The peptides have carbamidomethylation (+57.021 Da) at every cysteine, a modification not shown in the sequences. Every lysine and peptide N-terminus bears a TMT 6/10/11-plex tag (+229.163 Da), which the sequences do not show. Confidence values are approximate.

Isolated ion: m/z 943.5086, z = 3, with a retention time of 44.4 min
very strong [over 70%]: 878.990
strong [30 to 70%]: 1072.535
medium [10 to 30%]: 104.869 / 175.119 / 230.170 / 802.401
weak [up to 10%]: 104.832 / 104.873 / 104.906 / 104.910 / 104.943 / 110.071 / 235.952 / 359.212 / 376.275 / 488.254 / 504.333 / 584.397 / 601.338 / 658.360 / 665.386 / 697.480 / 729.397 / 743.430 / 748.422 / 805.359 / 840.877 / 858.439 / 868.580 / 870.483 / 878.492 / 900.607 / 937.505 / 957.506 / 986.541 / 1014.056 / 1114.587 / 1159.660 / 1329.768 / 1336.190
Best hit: EELGAEVDPSSGVGIKPICAWR
Conf.: firm
Mass error: +3.4 ppm
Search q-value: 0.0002
Explained peaks: y1 = 175.12 | y6 = 802.40 | y7 = 1159.66 | y9 = 1329.77 | y9^2 = 665.39 | y11^2 = 743.43 | y14^2 = 878.99 | y19^2 = 1114.59 | b1 = 359.21 | b2 = 488.25 | b3 = 601.34 | b4 = 658.36 | b5 = 729.40 | b6 = 858.44 | b7 = 957.51 | b8 = 1072.54 | b16^2 = 1014.06 | y14-17^2 = 870.48 | p-18^3 = 937.51 | tag ion = 230.17

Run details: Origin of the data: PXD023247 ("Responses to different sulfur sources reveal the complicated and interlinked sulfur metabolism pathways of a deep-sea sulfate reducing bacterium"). Sample: Oceanidesulfovibrio marinus. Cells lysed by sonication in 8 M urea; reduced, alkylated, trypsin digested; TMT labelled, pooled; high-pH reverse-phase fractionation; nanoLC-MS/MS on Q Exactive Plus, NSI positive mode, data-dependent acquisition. Experimental condition: run type: fraction series; strain: CS1; material: cells. For digestion, trypsin was used. Mass spectrometer: Q Exactive Plus. Fragmentation method: HCD.